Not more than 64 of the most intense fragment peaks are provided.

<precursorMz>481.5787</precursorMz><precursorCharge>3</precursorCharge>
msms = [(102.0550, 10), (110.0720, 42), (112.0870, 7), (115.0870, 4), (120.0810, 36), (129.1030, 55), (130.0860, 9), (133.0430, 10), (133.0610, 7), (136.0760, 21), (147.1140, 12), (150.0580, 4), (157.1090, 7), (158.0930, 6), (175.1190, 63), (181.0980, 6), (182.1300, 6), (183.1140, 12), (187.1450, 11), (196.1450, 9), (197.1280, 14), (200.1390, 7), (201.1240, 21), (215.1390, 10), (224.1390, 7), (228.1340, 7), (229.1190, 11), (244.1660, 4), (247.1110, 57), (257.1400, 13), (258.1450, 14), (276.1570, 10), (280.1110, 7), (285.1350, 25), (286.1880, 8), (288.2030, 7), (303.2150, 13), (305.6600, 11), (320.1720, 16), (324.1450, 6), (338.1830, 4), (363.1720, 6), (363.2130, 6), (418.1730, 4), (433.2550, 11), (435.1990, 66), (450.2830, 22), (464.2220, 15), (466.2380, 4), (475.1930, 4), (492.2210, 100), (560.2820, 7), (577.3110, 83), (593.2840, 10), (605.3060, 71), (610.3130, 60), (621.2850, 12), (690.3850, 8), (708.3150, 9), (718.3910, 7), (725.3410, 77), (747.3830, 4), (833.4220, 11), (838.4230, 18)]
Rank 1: RYN[Deamidated]GIIDC[Carbamidomethyl]FKR - 99%
Formula: C63H99N19O18S | Share of listed intensity explained: 66% | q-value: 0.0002 | Protein match: ADP,ATP carrier protein (aac, P02723) | Organism: Neurospora crassa | Stretches of unproven order: R1-Y2
Ions assigned: {"175.1190": "y1", "303.2150": "y2", "450.2830": "y3", "610.3130": "y4", "305.6600": "y4(2+)", "725.3410": "y5", "363.1720": "y5(2+)", "838.4230": "y6", "320.1720": "b2", "435.1990": "b3", "492.2210": "b4", "605.3060": "b5", "718.3910": "b6", "833.4220": "b7", "157.1090": "y1-H2O", "158.0930": "y1-NH3", "286.1880": "y2-NH3", "433.2550": "y3-NH3", "593.2840": "y4-NH3", "708.3150": "y5-NH3", "418.1730": "b3-NH3", "475.1930": "b4-NH3", "464.2220": "a4", "577.3110": "a5", "201.1240": "ID-CO internal", "229.1190": "ID internal", "112.0870": "R-NH3 immonium", "120.0810": "F immonium", "133.0430": "C(cam) immonium", "136.0760": "Y immonium"}

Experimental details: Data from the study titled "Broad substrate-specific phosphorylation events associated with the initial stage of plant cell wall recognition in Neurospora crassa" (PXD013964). Organism(s): Neurospora crassa. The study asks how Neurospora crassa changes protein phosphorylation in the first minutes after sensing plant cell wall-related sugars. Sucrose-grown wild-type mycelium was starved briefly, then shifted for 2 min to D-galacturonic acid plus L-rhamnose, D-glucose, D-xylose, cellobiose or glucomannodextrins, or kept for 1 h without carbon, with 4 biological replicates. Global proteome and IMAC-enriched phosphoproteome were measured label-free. The sample: strain: FGSC 2489; genotype: wild type; medium: Vogel's salts, pre-grown on 2% sucrose; treatment: D-galacturonic acid + L-rhamnose; dose: 1 mM each; time: 2 minute. The digestion used trypsin. The data come from Q Exactive.